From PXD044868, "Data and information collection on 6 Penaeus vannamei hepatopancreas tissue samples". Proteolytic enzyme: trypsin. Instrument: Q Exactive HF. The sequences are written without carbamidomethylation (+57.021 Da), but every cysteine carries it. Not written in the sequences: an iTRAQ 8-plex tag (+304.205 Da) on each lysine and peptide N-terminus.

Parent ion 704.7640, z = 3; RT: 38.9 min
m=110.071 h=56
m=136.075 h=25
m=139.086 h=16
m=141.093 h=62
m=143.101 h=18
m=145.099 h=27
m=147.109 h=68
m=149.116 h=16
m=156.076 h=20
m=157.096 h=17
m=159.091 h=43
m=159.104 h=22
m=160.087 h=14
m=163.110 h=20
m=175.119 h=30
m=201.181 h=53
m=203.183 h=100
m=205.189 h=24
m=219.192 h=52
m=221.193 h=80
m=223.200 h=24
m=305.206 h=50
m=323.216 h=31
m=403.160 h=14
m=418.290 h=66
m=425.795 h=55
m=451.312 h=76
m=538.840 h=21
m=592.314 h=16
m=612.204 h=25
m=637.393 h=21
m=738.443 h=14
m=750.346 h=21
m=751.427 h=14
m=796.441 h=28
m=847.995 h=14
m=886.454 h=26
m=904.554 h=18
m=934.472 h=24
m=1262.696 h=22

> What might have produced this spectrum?
IKPELTANWK (99%)

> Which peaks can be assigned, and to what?
451.312 is y1 | 418.290 is b1 | 425.795 is b2++ | 305.206 is whole tag | 159.091 is imm. W | 1262.696 is y8 | 637.393 is y2 | 538.840 is b4++ | 751.427 is y3 | 847.995 is y9++ | 738.443 is b8++

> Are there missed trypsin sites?
Zero.

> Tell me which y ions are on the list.
y1, y2, y3, y8 and y9.